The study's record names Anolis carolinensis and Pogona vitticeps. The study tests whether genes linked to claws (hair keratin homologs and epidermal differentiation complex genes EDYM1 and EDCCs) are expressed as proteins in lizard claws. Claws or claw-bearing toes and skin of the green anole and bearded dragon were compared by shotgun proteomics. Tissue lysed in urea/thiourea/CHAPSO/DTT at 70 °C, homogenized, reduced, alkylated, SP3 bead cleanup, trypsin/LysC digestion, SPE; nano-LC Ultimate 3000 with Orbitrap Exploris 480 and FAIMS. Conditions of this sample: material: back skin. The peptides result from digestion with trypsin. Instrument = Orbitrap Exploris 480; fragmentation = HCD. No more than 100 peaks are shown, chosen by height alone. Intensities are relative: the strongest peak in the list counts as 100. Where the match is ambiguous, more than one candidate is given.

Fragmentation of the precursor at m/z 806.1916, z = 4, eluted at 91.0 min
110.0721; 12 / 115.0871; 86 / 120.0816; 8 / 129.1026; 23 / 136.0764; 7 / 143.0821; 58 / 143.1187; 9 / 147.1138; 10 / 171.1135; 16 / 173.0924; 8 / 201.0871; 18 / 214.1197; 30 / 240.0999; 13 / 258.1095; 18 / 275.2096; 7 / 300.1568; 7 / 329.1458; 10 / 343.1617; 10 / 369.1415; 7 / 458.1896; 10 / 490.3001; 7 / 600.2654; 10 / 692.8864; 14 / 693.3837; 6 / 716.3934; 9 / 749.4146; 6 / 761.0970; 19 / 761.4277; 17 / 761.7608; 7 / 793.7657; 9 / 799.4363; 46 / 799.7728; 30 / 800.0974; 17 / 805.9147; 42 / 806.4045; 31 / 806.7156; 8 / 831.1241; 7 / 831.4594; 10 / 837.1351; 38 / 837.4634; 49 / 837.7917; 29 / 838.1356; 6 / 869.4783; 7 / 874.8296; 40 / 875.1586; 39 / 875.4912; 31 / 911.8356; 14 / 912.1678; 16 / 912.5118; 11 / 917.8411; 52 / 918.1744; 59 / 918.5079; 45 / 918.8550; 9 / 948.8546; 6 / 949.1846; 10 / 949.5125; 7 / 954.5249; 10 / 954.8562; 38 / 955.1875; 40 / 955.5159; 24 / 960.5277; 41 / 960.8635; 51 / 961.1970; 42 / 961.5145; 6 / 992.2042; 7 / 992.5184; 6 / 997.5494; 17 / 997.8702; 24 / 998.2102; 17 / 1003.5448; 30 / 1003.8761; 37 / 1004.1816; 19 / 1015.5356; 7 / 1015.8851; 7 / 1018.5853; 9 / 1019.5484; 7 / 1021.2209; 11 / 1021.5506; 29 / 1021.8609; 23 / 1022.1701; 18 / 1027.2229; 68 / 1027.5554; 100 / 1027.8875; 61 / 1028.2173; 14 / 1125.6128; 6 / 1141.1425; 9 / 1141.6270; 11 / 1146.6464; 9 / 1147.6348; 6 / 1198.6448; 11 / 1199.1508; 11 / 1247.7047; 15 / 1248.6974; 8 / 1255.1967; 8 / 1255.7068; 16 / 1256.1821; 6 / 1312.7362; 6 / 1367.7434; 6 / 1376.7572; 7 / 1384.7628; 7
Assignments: y27^3+ iso1 = 1027.5554 | a1 = 115.0871 | y27^3+ = 1027.2229 | y27^3+ iso2 = 1027.8875 | y24^3+ iso1 = 918.1744 | b1 = 143.0821 | y24^3+ = 917.8411 | y25^3+ iso1 = 960.8635 | y22^3+ iso1 = 837.4634 | y21^3+ = 799.4363 | y24^3+ iso2 = 918.5079 | y25^3+ iso2 = 961.1970 | y25^3+ = 960.5277 | y23^3+ = 874.8296 | y23^3+ iso1 = 875.1586 | y22^3+ = 837.1351 | y26^3+ iso1 = 1003.8761 | y23^3+ iso2 = 875.4912 | y21^3+ iso1 = 799.7728 | y26^3+ = 1003.5448 | b2 = 214.1197 | y22^3+ iso2 = 837.7917 | y1-H2O = 129.1026 | y20^3+ = 761.0970 | int. AE = 201.0871 | int. EQ = 258.1095 | y20^3+ iso1 = 761.4277 | y22^2+ iso1 = 1255.7068 | y11 = 1247.7047 | y12^2+ = 692.8864 | y27^3+ iso3 = 1028.2173 | int. EQ-H2O = 240.0999 | imm(H) = 110.0721 | y21^2+ iso1 = 1199.1508 | y21^2+ = 1198.6448 | int. AEQE = 458.1896 | int. AEQ = 329.1458 | b5 = 600.2654 | b3 = 343.1617 | y1 = 147.1138 | y9 = 1018.5853 | y20^2+ = 1141.1425 | y10 = 1146.6464 | y22^2+ = 1255.1967 | y11 iso1 = 1248.6974 | int. AE-CO = 173.0924 | int. LDA = 300.1568 | y2 = 275.2096 | y20^3+ iso2 = 761.7608 | y4 = 490.3001 | y12 = 1384.7628 | y12-NH3 = 1367.7434 | y12^2+ iso1 = 693.3837 | y13^2+ = 749.4146
Peptide call: [+43.0058]-VAEQELLDASERVQLLHTQNTSLINTKK
Certainty: 0.50
Alternatives: none of these (prob. 0.50)
Observed mass: 3220.737 Da